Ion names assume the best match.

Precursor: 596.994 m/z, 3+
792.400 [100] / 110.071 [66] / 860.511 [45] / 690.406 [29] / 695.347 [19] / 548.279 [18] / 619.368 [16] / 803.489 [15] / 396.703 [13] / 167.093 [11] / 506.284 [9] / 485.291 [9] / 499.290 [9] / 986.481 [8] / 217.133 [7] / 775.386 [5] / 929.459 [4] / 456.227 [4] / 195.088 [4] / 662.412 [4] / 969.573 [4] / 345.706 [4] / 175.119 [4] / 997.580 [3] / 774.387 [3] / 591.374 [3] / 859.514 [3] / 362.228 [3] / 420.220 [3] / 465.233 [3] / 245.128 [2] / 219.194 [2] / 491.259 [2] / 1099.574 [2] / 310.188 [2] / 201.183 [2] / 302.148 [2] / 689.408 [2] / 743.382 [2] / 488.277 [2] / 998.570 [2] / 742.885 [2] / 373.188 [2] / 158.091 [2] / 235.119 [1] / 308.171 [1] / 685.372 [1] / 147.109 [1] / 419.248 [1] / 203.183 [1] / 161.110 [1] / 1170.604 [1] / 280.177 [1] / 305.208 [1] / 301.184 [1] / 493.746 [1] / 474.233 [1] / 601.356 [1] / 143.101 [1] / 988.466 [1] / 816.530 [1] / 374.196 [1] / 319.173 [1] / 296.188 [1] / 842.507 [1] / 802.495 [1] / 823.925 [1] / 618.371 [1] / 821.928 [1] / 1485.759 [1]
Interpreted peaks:
175.119,y1
319.173,y3
420.220,y4
491.259,y5
548.279,y6
695.347,y7
792.400,y8
396.703,y8 2+
929.459,y9
465.233,y9 2+
986.481,y10
493.746,y10 2+
1099.574,y11
1170.604,y12
362.228,b1
419.248,b2
506.284,b3
619.368,b4
690.406,b5
803.489,b6
860.511,b7
997.580,b8
499.290,b8 2+
685.372,b12 2+
158.091,y1-NH3
245.128,y2-NH3
302.148,y3-NH3
474.233,y5-NH3
774.387,y8-H2O
775.386,y8-NH3
456.227,y9-H2O 2+
488.277,b3-H2O
601.356,b4-H2O
842.507,b7-H2O
591.374,a4
662.412,a5
969.573,a8
167.093,GH-CO internal
195.088,GH internal
235.119,HP internal
308.171,LGH internal
373.188,PFGA internal
110.071,imm(H)
Proposed peptide: (+304.21)-GGSLALGHPFGATGSR
Match confidence: confident, 99%
Chemical formula: C71[13C]7H125N24[15N]O23
Calculated mass: 1787.9585 Da
Share of listed intensity explained: 89%
Backbone bonds with an ion: 14 of 15
Organism: Phaeodactylum tricornutum
Order not fixed by the main ion series: G14-S15

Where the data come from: The sample was taken from Phaeodactylum tricornutum. Sample conditions: material: cells. Digestion protease: trypsin. The mass spectrometer was LTQ Orbitrap Velos.